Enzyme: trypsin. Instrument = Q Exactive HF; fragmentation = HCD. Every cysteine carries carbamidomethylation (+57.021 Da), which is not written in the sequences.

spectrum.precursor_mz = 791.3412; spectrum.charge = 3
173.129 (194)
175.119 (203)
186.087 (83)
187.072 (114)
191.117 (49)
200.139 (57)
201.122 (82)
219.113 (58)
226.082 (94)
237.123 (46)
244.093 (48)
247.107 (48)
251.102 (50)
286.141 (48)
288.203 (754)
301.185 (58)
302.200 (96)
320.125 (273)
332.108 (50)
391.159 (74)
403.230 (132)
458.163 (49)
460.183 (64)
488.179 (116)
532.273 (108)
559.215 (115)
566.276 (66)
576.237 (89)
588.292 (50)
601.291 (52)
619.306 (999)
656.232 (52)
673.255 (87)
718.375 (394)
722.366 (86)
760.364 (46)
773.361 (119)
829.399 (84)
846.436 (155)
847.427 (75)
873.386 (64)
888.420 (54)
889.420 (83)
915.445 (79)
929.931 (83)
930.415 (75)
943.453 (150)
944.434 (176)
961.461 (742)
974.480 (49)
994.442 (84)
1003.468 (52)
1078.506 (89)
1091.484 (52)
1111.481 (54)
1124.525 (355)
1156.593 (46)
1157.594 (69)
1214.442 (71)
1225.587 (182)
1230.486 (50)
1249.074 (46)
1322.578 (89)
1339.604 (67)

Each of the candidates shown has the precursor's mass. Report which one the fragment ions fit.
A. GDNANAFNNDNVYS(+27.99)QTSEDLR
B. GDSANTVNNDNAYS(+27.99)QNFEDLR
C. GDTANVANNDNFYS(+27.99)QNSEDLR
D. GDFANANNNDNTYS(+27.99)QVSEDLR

Choice D (GDFANANNNDNTYS(+27.99)QVSEDLR). A count of matched b and y ions gives 7 for A, 5 for B, 5 for C and 13 for D.

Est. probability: 90%
Explained peaks:
175.119,y1
186.087,AN internal
191.117,FA-CO internal
219.113,FA internal
226.082,S(+27.99)Q-H2O internal
244.093,S(+27.99)Q internal
288.203,y2
320.125,b3
332.108,SED internal
391.159,b4
403.230,y3
458.163,NNND internal
488.179,b5-NH3
532.273,y4
559.215,b6-NH3
576.237,b6
601.291,y5-H2O
619.306,y5
673.255,b7-NH3
718.375,y6
829.399,y7-NH3
846.436,y7
943.453,y8-H2O
944.434,y8-NH3
961.461,y8
1091.484,y19-H2O++
1124.525,y9
1230.486,b12-H2O
1322.578,y11-NH3
1339.604,y11